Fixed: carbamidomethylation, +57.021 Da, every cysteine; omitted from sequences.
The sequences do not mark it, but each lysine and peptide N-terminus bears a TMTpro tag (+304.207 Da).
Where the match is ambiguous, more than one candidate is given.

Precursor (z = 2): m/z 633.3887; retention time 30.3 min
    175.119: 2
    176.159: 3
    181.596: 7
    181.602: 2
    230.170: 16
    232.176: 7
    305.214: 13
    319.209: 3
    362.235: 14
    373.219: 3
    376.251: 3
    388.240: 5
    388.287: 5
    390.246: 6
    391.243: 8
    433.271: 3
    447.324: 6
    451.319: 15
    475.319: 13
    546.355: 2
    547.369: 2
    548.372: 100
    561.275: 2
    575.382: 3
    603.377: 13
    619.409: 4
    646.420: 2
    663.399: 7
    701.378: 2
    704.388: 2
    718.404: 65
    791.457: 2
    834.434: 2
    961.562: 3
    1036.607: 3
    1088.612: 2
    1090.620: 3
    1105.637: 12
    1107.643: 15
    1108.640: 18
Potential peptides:
  GGLADPK: 55%
  GLGADPK: 35%
These differ by one swap of neighbours.
Ions assigned under the best match:
    175.119: 2 ?
    176.159: 3 ?
    181.596: 7 ?
    181.602: 2 ?
    230.170: 16 ?
    232.176: 7 ?
    305.214: 13 tag ion
    319.209: 3 ?
    362.235: 14 b1+
    373.219: 3 ?
    376.251: 3 ?
    388.240: 5 ?
    388.287: 5 ?
    390.246: 6 ?
    391.243: 8 ?
    433.271: 3 ?
    447.324: 6 ?
    451.319: 15 y1+
    475.319: 13 ?
    546.355: 2 ?
    547.369: 2 ?
    548.372: 100 y2+
    561.275: 2 ?
    575.382: 3 a4+
    603.377: 13 b4+
    619.409: 4 ?
    646.420: 2 ?
    663.399: 7 y3+
    701.378: 2 ?
    704.388: 2 ?
    718.404: 65 b5+
    791.457: 2 ?
    834.434: 2 ?
    961.562: 3 ?
    1036.607: 3 ?
    1088.612: 2 ?
    1090.620: 3 ?
    1105.637: 12 ?
    1107.643: 15 ?
    1108.640: 18 ?

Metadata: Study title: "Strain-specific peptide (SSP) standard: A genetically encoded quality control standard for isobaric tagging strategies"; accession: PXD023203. Sample source (organism): Mus musculus. Digest: trypsin. Recorded with HCD fragmentation (instrument: Orbitrap Eclipse).